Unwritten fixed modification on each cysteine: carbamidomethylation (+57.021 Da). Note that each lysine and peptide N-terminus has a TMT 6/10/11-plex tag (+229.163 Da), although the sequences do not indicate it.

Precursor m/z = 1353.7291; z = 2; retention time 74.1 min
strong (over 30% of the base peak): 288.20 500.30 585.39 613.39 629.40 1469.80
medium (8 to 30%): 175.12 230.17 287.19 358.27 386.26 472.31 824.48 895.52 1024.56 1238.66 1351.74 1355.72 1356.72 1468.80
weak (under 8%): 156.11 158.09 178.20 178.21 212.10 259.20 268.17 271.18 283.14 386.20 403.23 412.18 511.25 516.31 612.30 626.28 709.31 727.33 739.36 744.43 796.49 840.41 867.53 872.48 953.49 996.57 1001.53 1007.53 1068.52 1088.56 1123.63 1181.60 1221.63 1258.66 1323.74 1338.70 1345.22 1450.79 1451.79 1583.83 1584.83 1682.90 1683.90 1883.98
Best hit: GVNLPNAEVDLPGLSEQDLLDLR
Est. probability: 99%
Calculated mass: 2705.4439 Da; Cleavages seen: 20 of 22; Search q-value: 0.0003; Protein: Pyruvate kinase PKLR (Pklr, P53657); Position in protein: 251-273; Organism: Mus musculus; Order not fixed by the main ion series: P5-N6, G13-L14
Annotation: y1 +R at 175.12, y2 +L at 288.20, y3 +D at 403.23, y4 +L at 516.31, y5 +L at 629.40, y6 +D at 744.43, y7 +Q at 872.48, y8 +E at 1001.53, y9 +S at 1088.56, y11 +GL at 1258.66, y12 +P at 1355.72, y13 +L at 1468.80, y14 +D at 1583.83, y15 +V at 1682.90, b1 +G at 287.19, b2 +V at 386.26, b3 +N at 500.30, b4 +L at 613.39, b6 +PN at 824.48, b7 +A at 895.52, b8 +E at 1024.56, b9 +V at 1123.63, b10 +D at 1238.66, b11 +L at 1351.74, y1-NH3 at 158.09, y2-NH3 at 271.18, y3-NH3 at 386.20, y12-NH3 at 1338.70, y13-H2O at 1450.79, b8-NH3 at 1007.53, b10-NH3 at 1221.63, a1 at 259.20, a2 at 358.27, a3 at 472.31, a4 at 585.39, a6 at 796.49, a7 at 867.53, a8 at 996.57, a11 at 1323.74, precursor-NH3^2 at 1345.22, int PN at 212.10, int LPG at 268.17, int PNA at 283.14, int PNAE at 412.18, int PNAEV at 511.25, int PGLSEQ at 612.30, int PNAEVD at 626.28, tag ion at 230.17, y12+i at 1356.72, y13-H2O+i at 1451.79, y13+i at 1469.80, y14+i at 1584.83

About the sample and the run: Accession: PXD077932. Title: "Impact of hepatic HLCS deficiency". Material from Mus musculus was analysed. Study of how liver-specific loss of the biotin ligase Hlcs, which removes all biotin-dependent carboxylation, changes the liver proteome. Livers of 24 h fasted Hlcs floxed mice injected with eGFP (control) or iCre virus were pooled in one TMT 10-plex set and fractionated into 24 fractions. The sample: run type: fraction series; material: liver; genotype: Hlcs floxed; time: 24 h fasted; tmt mix: eGFP-injected control and iCre-injected Hlcs liver knockout; fraction: 14. Protease for the digest: trypsin. Fragmentation was carried out by HCD, with Orbitrap Fusion Lumos as the instrument.